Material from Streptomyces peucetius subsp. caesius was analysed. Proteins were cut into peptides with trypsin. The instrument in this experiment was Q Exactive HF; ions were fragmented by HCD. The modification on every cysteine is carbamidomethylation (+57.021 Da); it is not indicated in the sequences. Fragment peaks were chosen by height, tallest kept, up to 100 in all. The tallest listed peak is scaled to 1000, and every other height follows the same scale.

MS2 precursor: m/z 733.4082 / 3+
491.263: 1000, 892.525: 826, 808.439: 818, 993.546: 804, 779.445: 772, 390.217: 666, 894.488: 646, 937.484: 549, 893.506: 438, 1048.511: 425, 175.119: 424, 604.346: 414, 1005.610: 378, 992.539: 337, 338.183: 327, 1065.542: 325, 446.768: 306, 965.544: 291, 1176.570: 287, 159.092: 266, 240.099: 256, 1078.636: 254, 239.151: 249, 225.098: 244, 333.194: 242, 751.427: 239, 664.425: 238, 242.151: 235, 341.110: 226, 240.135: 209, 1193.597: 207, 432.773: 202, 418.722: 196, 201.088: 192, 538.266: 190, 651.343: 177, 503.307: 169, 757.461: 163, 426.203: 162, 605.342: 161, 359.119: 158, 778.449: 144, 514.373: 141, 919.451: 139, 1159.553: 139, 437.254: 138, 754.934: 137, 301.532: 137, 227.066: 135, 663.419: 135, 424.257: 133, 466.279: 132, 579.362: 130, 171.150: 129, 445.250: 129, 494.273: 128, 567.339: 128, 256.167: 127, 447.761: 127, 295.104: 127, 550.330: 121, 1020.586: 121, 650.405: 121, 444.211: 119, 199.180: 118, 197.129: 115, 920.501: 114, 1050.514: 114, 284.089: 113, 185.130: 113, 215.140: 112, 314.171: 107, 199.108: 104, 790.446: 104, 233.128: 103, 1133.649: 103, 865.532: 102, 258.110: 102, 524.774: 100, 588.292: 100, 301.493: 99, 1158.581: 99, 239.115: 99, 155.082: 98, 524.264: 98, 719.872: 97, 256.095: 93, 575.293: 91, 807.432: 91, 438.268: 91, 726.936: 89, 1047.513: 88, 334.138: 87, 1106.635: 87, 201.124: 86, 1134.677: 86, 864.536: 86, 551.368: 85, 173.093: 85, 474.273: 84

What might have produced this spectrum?
IKSHIAEILQQEGFITGWK 99%

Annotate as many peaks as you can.
491.263 (y4), 892.525 (b8), 808.439 (y7), 779.445 (b7), 390.217 (y3), 937.484 (y8), 1048.511 (y9-NH3), 604.346 (y5), 1005.610 (b9), 338.183 (int. SHI), 1065.542 (y9), 446.768 (b8²⁺), 1176.570 (y10-NH3), 159.092 (immonium W), 240.099 (int. QE-H2O), 225.098 (int. SH), 333.194 (y2), 242.151 (int. LQ), 1193.597 (y10), 201.088 (int. AE), 503.307 (b9²⁺), 466.279 (b4), 579.362 (b5), 567.339 (b10²⁺), 650.405 (b6), 197.129 (int. IT-H2O), 185.130 (int. IA), 215.140 (int. IT), 314.171 (int. IAE), 258.110 (int. QE), 588.292 (y10-H2O²⁺), 524.264 (y9-H2O²⁺), 334.138 (int. EGF), 864.536 (a8), 551.368 (a5), 173.093 (int. AE-CO)

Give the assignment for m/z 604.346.
The signal at m/z 604.346 is annotated y5: the last 5 residues (ITGWK), charge 1+.

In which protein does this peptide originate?
Small ribosomal subunit protein uS8 (rpsH, A0ABY6IA48), residues 32 to 50.

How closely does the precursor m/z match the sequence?
The calculated value is m/z 733.4038, and the resulting error is +6.0 ppm.

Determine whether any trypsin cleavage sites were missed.
1, located after K2.